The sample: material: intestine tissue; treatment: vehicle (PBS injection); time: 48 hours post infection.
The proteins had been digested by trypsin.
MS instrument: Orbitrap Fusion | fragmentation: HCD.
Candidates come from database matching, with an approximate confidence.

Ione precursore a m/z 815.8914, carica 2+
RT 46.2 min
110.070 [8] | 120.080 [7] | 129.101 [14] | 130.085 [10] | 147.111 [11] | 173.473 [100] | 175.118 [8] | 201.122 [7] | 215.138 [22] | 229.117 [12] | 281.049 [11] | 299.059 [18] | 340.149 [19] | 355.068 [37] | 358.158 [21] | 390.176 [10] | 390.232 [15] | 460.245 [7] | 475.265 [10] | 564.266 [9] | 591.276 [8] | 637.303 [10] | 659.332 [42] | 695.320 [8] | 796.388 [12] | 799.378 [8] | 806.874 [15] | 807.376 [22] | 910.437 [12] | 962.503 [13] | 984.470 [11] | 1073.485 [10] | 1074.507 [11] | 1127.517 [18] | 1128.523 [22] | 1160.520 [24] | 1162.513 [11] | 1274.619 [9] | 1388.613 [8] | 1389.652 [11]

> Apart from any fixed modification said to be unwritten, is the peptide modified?
None.

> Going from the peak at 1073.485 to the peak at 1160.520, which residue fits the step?
The spacing of 87.035 matches serine (S), whose residue mass is 87.032.

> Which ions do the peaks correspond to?
147.111 y1+
390.232 y4+
659.332 y7+
796.388 y8+
910.437 y9+
1073.485 y10+
1160.520 y11+
637.303 y12++
1388.613 y13+
358.158 b3+
129.101 y1-H2O+
130.085 y1-NH3+
340.149 b3-H2O+
215.138 a2+
806.874 parent-H2O++
807.376 parent-NH3++
110.070 imm. H

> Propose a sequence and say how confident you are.
  ELDLSYNHPGDSGVK (very high)